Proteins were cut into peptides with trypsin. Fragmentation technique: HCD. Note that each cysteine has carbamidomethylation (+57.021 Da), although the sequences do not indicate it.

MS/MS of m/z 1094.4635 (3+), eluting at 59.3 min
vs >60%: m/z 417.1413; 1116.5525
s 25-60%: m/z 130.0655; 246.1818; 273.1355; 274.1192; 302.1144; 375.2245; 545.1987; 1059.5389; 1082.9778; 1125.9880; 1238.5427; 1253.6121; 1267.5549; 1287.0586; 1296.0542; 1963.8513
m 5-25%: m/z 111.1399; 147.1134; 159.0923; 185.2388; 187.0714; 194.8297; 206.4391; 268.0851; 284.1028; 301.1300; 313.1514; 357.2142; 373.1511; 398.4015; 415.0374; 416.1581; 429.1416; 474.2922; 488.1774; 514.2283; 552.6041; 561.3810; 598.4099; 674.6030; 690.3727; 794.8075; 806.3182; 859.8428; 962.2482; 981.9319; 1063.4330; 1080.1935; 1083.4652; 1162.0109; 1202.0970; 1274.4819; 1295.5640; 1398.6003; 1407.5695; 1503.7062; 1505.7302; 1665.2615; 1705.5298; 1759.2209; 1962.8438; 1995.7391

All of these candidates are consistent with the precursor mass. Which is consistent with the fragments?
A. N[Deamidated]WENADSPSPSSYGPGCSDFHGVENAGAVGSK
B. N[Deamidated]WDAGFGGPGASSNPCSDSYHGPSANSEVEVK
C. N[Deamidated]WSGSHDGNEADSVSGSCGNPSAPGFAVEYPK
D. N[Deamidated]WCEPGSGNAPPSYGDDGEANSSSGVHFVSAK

B, i.e. N[Deamidated]WDAGFGGPGASSNPCSDSYHGPSANSEVEVK. b and y ions matched: 3 for A, 19 for B, 2 for C and 2 for D.

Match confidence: firm
Annotated peaks: 147.1134 = y1, 159.0923 = imm(W), 187.0714 = internal DA, 246.1818 = y2, 273.1355 = internal YH-CO, 274.1192 = a2, 284.1028 = b2-H2O, 301.1300 = internal YH, 302.1144 = b2, 313.1514 = internal PGAS, 357.2142 = y3-H2O, 373.1511 = internal WDA, 375.2245 = y3, 417.1413 = b3, 474.2922 = y4, 488.1774 = b4, 514.2283 = internal PGASSN, 545.1987 = b5, 690.3727 = y6, 806.3182 = b8, 981.9319 = y18++, 1059.5389 = y10, 1116.5525 = y11, 1125.9880 = y21++, 1238.5427 = y24++, 1253.6121 = y12, 1287.0586 = y26-NH3++, 1295.5640 = y26++, 1503.7062 = y14, 1962.8438 = y18, 1963.8513 = y18 isotope